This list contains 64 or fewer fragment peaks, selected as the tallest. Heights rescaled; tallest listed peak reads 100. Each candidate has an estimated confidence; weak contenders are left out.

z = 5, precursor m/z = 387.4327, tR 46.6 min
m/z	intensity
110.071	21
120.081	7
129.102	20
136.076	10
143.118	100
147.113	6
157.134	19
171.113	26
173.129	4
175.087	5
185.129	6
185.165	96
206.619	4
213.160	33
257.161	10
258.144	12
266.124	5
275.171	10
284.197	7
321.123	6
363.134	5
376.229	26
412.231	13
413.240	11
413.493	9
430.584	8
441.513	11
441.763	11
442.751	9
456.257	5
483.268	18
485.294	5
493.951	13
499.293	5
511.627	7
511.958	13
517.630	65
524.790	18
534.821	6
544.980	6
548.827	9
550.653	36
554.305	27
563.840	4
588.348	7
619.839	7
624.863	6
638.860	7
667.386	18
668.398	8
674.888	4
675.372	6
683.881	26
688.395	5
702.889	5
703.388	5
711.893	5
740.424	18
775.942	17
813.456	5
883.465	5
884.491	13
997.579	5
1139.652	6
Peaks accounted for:
imm H 110.071
y1-H2O 129.102
a2 143.118
y1 147.113
AL-CO internal 157.134
b2 171.113
AL internal 185.129
VL-CO internal 185.165
y3++ 206.619
VL internal 213.160
y2-H2O 257.161
y2-NH3 258.144
HQ internal 266.124
y2 275.171
b3 284.197
y3 412.231
y12+++ 456.257
y4 483.268
y13+++ 493.951
y14+++ 517.630
y15+++ 550.653
y5 554.305
y16+++ 588.348
y11++ 619.839
y6 667.386
y12-NH3++ 675.372
y12++ 683.881
y13++ 740.424
y14++ 775.942
y8 883.465
Putative peptide: AVLVALKRAQSELAAHQK (confidence 0.99)
Modifications: none
Elemental formula: C85H149N27O24
Calculated monoisotopic mass: 1932.1269 Da
Explained intensity: 71%
Bond coverage: 13 of 17
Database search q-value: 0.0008
Species: Homo sapiens
Order not shown by the fragments: A1-V2, R8-Q10, S11-E12

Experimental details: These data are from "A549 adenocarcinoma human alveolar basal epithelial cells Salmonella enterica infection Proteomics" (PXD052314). Organisms in this study: Escherichia coli and Homo sapiens. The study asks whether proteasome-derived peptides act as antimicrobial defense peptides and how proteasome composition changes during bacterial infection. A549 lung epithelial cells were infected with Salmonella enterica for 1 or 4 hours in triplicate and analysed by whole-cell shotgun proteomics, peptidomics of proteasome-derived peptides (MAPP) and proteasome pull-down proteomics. Sample conditions: strain: A549; material: cells. No protease was used to prepare these peptides. Instrument = Orbitrap Exploris 480; fragmentation = HCD.